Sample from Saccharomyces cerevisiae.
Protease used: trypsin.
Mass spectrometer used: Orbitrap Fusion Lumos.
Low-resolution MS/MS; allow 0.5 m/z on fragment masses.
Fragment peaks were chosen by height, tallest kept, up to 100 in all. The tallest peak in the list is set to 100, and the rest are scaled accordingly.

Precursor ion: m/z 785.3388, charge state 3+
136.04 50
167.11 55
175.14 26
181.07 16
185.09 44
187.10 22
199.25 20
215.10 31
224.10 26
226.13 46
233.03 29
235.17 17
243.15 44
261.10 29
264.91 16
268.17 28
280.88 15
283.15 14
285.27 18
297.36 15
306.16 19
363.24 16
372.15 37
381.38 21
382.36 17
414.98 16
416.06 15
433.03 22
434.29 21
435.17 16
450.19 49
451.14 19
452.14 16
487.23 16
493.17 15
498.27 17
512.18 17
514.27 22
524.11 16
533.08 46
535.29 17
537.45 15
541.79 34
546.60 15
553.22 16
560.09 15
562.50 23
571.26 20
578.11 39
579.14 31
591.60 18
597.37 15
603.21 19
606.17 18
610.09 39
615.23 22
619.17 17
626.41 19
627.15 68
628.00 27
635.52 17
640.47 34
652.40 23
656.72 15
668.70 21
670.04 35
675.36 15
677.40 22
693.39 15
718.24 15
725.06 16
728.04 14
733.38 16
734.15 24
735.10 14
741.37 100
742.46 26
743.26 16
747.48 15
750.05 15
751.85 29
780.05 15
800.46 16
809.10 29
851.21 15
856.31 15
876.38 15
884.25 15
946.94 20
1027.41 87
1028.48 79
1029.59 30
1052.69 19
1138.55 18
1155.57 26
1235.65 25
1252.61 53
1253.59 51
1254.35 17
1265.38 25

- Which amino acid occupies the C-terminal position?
  Arginine, R.

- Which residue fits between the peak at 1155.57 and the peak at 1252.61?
  The two peaks differ by 97.04; this matches proline (P), residue mass 97.05.

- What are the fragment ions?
  - 175.14: y1 +R
- 450.19: y3 +QF
- 741.37: y5 +YQ
- 856.31: y6 +D
- 1027.41: y8 +GN
- 1155.57: y9 +Q
- 1252.61: y10 +P
- 627.15: y10^2
- 677.40: y11^2 +T
- 261.10: b2 +EM
- 553.22: b4 +EY
- 750.05: b13^2
- 372.15: b3-18
- 606.17: b5-18
- 615.23: b11-98^2
- 233.03: a2
- 578.11: y9^2 or y4
- 136.04: imm Y
- 451.14: y3 iso1
- 742.46: y5 iso1
- 1253.59: y10 iso1

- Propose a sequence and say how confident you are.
  EMEYALS(+79.97)PTPQGNDYQQFR, very likely; or EMEYALSPT(+79.97)PQGNDYQQFR, long shot

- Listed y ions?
  y1, y3, y5, y6, y8, y9, y10 and y11.